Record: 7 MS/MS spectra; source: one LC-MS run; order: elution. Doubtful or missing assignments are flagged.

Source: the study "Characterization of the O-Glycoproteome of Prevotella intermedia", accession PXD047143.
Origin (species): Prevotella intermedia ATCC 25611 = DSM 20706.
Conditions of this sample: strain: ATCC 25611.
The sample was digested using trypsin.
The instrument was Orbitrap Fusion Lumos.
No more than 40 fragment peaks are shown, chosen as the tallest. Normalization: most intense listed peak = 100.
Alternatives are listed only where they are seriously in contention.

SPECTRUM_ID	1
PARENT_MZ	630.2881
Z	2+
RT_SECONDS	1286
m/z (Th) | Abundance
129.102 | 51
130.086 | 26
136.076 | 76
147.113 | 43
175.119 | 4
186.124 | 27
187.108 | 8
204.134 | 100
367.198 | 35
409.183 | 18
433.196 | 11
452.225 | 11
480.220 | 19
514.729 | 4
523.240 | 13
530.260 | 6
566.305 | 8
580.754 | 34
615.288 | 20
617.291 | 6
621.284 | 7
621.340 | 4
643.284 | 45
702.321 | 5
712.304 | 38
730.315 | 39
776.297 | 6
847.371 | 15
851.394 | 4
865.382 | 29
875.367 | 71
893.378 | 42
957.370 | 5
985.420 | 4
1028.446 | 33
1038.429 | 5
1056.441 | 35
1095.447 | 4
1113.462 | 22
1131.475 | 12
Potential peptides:
1) VDH(cam)AYSYYGK (moderate)
Ions assigned:
* 147.113 = y1+
* 204.134 = y2+
* 367.198 = y3+
* 530.260 = y4+
* 617.291 = y5+
* 851.394 = y7+
* 523.240 = y8++
* 580.754 = y9++
* 409.183 = b3+
* 480.220 = b4+
* 643.284 = b5+
* 730.315 = b6+
* 893.378 = b7+
* 1056.441 = b8+
* 1113.462 = b9+
* 129.102 = y1-H2O+
* 130.086 = y1-NH3+
* 186.124 = y2-H2O+
* 1028.446 = y8-NH3+
* 514.729 = y8-NH3++
* 712.304 = b6-H2O+
* 875.367 = b7-H2O+
* 1038.429 = b8-H2O+
* 1095.447 = b9-H2O+
* 187.108 = a2+
* 452.225 = a4+
* 615.288 = a5+
* 702.321 = a6+
* 865.382 = a7+
* 621.284 = precursor-H2O++
* 136.076 = imm(Y)

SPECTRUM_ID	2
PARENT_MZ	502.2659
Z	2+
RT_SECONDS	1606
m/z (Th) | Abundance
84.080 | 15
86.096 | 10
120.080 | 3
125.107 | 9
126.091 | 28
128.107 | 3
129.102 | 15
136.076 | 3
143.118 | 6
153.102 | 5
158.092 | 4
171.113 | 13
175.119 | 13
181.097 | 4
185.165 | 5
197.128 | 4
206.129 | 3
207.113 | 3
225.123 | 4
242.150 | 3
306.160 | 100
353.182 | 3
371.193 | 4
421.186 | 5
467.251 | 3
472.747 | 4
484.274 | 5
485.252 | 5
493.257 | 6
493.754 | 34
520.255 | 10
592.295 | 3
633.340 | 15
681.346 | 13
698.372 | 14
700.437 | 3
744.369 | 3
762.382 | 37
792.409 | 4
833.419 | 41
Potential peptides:
1) (ac)-KAELVDMR (strong)
Elemental formula: C42H74N12O14S
Ions assigned:
* 175.119 = y1+
* 306.160 = y2+
* 421.186 = y3+
* 520.255 = y4+
* 633.340 = y5+
* 762.382 = y6+
* 833.419 = y7+
* 171.113 = b1+
* 242.150 = b2+
* 371.193 = b3+
* 484.274 = b4+
* 698.372 = b6+
* 158.092 = y1-NH3+
* 744.369 = y6-H2O+
* 225.123 = b2-NH3+
* 353.182 = b3-H2O+
* 467.251 = b4-NH3+
* 681.346 = b6-NH3+
* 143.118 = a1+
* 493.257 = precursor-H2O++
* 493.754 = precursor-NH3++
* 84.080 = imm(K-NH3)
* 86.096 = imm(L/I)

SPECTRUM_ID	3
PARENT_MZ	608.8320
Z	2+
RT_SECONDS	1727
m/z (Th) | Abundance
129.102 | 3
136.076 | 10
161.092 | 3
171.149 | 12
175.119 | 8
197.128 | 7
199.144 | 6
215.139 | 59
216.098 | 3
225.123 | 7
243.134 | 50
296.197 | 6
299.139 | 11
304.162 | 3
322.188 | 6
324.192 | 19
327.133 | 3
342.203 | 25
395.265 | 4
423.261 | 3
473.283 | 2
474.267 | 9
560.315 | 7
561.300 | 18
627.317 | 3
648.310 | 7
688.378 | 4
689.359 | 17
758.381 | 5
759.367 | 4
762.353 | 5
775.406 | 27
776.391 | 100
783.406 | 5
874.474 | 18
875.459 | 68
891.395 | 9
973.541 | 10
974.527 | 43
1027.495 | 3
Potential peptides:
1) EIVVSQSGIQ(deam)R (very strong)
Elemental formula: C51H89N15O19
Ions assigned:
* 175.119 = y1+
* 304.162 = y2+
* 474.267 = y4+
* 561.300 = y5+
* 689.359 = y6+
* 776.391 = y7+
* 875.459 = y8+
* 974.527 = y9+
* 243.134 = b2+
* 342.203 = b3+
* 758.381 = y7-H2O+
* 759.367 = y7-NH3+
* 225.123 = b2-H2O+
* 324.192 = b3-H2O+
* 423.261 = b4-H2O+
* 215.139 = a2+
* 171.149 = VV-CO internal
* 199.144 = VV internal
* 216.098 = SQ internal

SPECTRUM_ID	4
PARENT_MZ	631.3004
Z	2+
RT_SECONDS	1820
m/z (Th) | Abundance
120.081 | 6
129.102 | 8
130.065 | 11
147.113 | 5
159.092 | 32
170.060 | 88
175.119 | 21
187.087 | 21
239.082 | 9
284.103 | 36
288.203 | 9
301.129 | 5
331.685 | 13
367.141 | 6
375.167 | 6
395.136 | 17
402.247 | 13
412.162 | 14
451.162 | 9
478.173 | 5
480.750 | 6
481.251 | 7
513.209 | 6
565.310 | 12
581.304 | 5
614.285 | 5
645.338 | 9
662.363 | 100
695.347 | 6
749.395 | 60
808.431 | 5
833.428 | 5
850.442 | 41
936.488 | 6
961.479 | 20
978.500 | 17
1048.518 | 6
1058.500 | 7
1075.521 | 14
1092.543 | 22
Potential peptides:
1) WN(-nh3)QTSPYNLR (weak)
2) WNQ(-nh3)TSPYNLR (very weak)
Ions assigned for the leading candidate:
* 175.119 = y1+
* 288.203 = y2+
* 402.247 = y3+
* 565.310 = y4+
* 662.363 = y5+
* 331.685 = y5++
* 749.395 = y6+
* 850.442 = y7+
* 978.500 = y8+
* 1075.521 = y9+
* 284.103 = b2+
* 412.162 = b3+
* 513.209 = b4+
* 645.338 = y5-NH3+
* 961.479 = y8-NH3+
* 480.750 = y8-H2O++
* 1058.500 = y9-NH3+
* 395.136 = b3-NH3+
* 375.167 = PYN internal
* 159.092 = imm(W)

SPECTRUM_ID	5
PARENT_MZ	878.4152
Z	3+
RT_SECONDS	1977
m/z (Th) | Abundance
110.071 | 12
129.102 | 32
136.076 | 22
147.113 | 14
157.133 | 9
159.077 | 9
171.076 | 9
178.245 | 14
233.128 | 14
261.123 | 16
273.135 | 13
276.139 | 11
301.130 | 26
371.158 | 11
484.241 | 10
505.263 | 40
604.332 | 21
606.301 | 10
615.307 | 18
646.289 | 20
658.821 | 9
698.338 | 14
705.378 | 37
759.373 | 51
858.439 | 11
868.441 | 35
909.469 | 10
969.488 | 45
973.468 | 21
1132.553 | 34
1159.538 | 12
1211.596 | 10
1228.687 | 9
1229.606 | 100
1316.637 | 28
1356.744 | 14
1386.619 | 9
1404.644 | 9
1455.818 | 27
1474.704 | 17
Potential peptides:
1) KM(ox)PSGEIVDN(deam)AGTSPYTYTVTQEK (strong)
Elemental formula: C113H177N27O43S
Ions assigned:
* 147.113 = y1+
* 505.263 = y4+
* 604.332 = y5+
* 705.378 = y6+
* 868.441 = y7+
* 969.488 = y8+
* 1132.553 = y9+
* 1229.606 = y10+
* 615.307 = y10++
* 1316.637 = y11+
* 658.821 = y11++
* 1474.704 = y13+
* 276.139 = b2+
* 646.289 = b6+
* 759.373 = b7+
* 858.439 = b8+
* 973.468 = b9+
* 1159.538 = b11+
* 1404.644 = b14+
* 129.102 = y1-H2O+
* 1211.596 = y10-H2O+
* 606.301 = y10-H2O++
* 909.469 = b9-CH4SO+
* 1386.619 = b14-H2O+
* 159.077 = GT internal
* 233.128 = PY-CO internal
* 261.123 = PY internal
* 371.158 = PSGE internal
* 484.241 = PSGEI internal
* 136.076 = imm(Y)

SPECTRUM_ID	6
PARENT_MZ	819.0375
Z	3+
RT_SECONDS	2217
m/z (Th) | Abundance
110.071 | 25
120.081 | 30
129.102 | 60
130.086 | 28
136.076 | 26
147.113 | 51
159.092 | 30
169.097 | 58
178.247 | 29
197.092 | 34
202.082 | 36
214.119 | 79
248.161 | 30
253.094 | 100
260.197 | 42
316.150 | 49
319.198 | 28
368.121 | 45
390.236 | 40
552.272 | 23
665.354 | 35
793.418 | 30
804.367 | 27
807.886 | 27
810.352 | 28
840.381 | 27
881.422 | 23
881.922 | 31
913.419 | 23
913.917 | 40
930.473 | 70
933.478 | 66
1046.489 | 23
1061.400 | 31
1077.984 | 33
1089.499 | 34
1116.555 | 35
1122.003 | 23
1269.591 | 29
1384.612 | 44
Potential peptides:
1) VNSGGGSAFASEQM(ox)WHQIM(diox)ELK (strong)
Elemental formula: C104H159N29O36S2
Ions assigned:
* 147.113 = y1+
* 260.197 = y2+
* 552.272 = y4+
* 665.354 = y5+
* 793.418 = y6+
* 930.473 = y7+
* 1116.555 = y8+
* 804.367 = y12++
* 913.419 = y14++
* 1077.984 = y19++
* 214.119 = b2+
* 129.102 = y1-H2O+
* 130.086 = y1-NH3+
* 881.422 = y14-CH4SO++
* 197.092 = b2-NH3+
* 202.082 = SGG internal
* 110.071 = imm(H)
* 120.081 = imm(F)
* 159.092 = imm(W)
* 881.922 = y14-CH4SO++ M+1
* 913.917 = y14++ M+1

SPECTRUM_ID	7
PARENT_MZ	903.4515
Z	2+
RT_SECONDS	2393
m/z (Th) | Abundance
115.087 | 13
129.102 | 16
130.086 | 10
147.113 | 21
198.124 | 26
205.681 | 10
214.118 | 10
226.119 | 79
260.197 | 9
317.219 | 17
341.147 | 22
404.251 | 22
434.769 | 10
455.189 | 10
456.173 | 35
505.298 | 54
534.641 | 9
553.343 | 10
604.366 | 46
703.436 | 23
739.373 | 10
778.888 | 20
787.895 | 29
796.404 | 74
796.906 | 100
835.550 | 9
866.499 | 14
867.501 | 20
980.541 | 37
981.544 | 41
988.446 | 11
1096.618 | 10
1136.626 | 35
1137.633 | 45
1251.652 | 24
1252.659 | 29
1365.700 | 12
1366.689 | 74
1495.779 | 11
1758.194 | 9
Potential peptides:
1) VDPQN(deam)DGVNYVVTSGLK (strong)
2) VDPQ(deam)NDGVNYVVTSGLK (very weak)
Elemental formula: C78H124N20O29
Ions assigned for the leading candidate:
* 147.113 = y1+
* 260.197 = y2+
* 317.219 = y3+
* 404.251 = y4+
* 505.298 = y5+
* 604.366 = y6+
* 703.436 = y7+
* 866.499 = y8+
* 980.541 = y9+
* 1136.626 = y11+
* 1251.652 = y12+
* 1366.689 = y13+
* 796.404 = y15++
* 129.102 = y1-H2O+
* 130.086 = y1-NH3+
* 787.895 = y15-NH3++
* 198.124 = PQ-CO internal
* 214.118 = VN internal
* 226.119 = PQ internal
* 341.147 = DPQ internal
* 456.173 = DPQN(deam) internal
* 796.906 = y15++ M+1
* 981.544 = y9+ M+1
* 1137.633 = y11+ M+1
* 1252.659 = y12+ M+1